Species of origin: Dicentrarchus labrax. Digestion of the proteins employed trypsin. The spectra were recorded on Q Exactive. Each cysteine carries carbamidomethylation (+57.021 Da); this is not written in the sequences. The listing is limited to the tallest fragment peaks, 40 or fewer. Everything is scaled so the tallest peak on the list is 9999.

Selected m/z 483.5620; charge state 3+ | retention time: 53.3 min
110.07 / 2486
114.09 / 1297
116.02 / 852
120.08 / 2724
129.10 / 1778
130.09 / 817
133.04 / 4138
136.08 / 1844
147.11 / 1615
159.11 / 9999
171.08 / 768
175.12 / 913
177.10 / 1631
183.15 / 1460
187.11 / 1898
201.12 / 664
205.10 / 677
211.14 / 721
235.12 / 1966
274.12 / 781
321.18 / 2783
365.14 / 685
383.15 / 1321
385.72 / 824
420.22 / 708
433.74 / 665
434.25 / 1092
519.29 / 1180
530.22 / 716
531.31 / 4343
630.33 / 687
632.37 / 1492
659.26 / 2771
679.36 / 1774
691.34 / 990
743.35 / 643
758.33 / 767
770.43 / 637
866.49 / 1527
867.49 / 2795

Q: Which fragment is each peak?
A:
147.11,y1
321.18,y3
531.31,y5
691.34,y6
383.15,b3
530.22,b4
659.26,b5
758.33,b6
129.10,y1-18
130.09,y1-17
365.14,b3-18
110.07,imm H
120.08,imm F
133.04,imm C(cam)

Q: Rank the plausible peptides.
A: NMHFEVCPISSK (confident, 99%)

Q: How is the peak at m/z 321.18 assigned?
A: Ion y3 is the peak at m/z 321.18: the last 3 residues (SSK), charge 1+.

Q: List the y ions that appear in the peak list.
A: y1, y3, y5 and y6.

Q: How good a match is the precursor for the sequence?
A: Calculated m/z 483.5602 implies an error of +3.7 ppm.